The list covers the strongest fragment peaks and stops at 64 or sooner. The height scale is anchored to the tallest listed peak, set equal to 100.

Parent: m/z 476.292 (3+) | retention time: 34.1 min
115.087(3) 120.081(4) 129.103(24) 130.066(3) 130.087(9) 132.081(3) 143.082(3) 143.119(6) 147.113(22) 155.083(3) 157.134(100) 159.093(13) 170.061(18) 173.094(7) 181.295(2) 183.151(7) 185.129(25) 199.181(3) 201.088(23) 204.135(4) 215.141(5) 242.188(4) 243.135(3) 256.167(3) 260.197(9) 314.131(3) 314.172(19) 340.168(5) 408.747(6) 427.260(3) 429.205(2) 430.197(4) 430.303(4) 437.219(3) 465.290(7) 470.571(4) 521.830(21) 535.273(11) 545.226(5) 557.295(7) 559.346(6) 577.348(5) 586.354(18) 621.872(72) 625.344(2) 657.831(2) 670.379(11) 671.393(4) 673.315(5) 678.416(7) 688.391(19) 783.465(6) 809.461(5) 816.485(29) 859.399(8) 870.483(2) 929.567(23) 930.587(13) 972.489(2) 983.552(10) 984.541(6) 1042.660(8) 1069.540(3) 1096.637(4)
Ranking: unknown

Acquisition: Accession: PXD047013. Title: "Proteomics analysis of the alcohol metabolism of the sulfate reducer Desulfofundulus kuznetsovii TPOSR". Sample species: Desulfofundulus sp. TPOSR. Experimental condition: strain: TPOSR (DSM 110707); genome: GCF_011393055.1; material: cells; treatment: lactate (20 mM) as electron donor; time: mid-exponential phase. Digestion of the proteins employed trypsin. The mass spectrometer used was Orbitrap Exploris 480, with HCD as the fragmentation method.